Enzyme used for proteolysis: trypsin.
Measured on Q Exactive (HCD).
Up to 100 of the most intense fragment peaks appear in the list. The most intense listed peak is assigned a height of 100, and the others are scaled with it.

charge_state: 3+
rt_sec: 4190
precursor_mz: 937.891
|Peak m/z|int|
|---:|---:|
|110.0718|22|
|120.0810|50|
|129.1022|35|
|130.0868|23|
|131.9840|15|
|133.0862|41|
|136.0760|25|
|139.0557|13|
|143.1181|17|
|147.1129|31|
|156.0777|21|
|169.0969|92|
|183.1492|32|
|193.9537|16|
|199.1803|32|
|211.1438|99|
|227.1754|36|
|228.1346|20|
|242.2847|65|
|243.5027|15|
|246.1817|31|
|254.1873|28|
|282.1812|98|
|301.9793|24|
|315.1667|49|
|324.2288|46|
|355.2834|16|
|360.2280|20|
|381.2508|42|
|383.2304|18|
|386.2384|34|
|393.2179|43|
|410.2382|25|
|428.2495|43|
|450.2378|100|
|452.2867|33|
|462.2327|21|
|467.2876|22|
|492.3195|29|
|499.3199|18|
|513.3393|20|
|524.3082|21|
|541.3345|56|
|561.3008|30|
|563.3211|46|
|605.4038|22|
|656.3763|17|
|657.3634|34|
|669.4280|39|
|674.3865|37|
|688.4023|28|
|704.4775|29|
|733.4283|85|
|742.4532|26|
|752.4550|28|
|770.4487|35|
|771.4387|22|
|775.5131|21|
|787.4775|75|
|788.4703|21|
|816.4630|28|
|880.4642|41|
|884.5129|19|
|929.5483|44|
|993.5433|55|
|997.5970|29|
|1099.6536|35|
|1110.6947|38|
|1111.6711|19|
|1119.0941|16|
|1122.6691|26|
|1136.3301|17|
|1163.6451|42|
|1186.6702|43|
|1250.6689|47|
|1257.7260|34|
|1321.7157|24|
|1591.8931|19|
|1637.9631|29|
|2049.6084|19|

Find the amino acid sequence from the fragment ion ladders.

Precursor record: m/z 937.891 | charge 3+ | neutral mass 2810.651 Da.

y series, reading in from the C-terminus, initial value water plus a proton (19.018):
y1 147.1129: +128.0951 = K
y2 246.1817: +99.0688 = V
y3 393.2179: +147.0362 = M(+15.99)
y4 450.2378: +57.0199 = G
y5 563.3211: +113.0833 = L/I
y7 733.4283: +170.1072 = perhaps A + V, or G + L/I (order unknown)
y8 880.4642: +147.0359 = M(+15.99)
y9 993.5433: +113.0791 = L/I
y11 1163.6451: +170.1018 = perhaps A + V, or G + L/I (order unknown)
y12 1250.6689: +87.0238 = S
y13 1321.7157: +71.0468 = A
The gap from the last y ion to the whole peptide (MH+) is 1489.94, which corresponds to an unread stretch

b ions: N-terminus first, starting mass one proton (1.007):
b2 227.1754: +226.1681 = possibly L/I + L/I
b4 428.2495: +201.0741 = perhaps N + S (order unknown)
b5 541.3345: +113.0850 = L/I
b6 688.4023: +147.0678 = F
b7 787.4775: +99.0752 = V
b8 884.5129: +97.0354 = P
b9 997.5970: +113.0841 = L/I
b10 1110.6947: +113.0977 = L/I

Joining the ladders at b 1110.6947 and y 1321.7157: 380.26 = an unread stretch

These singly charged ions give only part of the sequence: {226.1681}{201.0741}LFVPLL{380.26}AS{170.1018}LM[+15.9949]{170.1072}LGM[+15.9949]VK. Each L may be isoleucine.

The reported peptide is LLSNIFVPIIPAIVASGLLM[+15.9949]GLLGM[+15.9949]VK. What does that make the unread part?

LL accounts for the 226.1681 gap (calc. 226.168).
SN accounts for the 201.0741 gap (calc. 201.075).
PAIV accounts for the 380.26 gap (calc. 380.242).
GL accounts for the 170.1018 gap (calc. 170.106).
GL accounts for the 170.1072 gap (calc. 170.106).
Total: 2810.642 Da calculated, 2810.651 Da from the precursor.

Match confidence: 99%
Peak identities:
| m/z | ion |
|---|---|
| 120.08 | Imm-F |
| 129.10 | y1-18 |
| 130.09 | y1-17 |
| 147.11 | y1 |
| 199.18 | a2 |
| 227.18 | b2 |
| 246.18 | y2 |
| 282.18 | internal IPA |
| 315.17 | internal LSN |
| 324.23 | internal PII |
| 360.23 | internal IFV |
| 381.25 | internal PAIV |
| 386.24 | y4-64 |
| 393.22 | y3 |
| 410.24 | b4-18 |
| 428.25 | b4 |
| 450.24 | y4 |
| 452.29 | internal PAIVA |
| 462.23 | internal SNIF |
| 492.32 | internal PIIPA |
| 499.32 | y5-64 |
| 513.34 | a5 |
| 524.31 | b5-17 |
| 541.33 | b5 |
| 563.32 | y5 |
| 605.40 | internal PIIPAI |
| 669.43 | y7-64 |
| 688.40 | b6 |
| 733.43 | y7 |
| 770.45 | b7-17 |
| 787.48 | b7 |
| 816.46 | y8-64 |
| 880.46 | y8 |
| 884.51 | b8 |
| 929.55 | y9-64 |
| 993.54 | y9 |
| 997.60 | b9 |
| 1099.65 | y11-64 |
| 1110.69 | b10 |
| 1163.65 | y11 |
| 1250.67 | y12 |
| 1257.73 | y13-64 |
| 1321.72 | y13 |
| 1637.96 | y17-64 |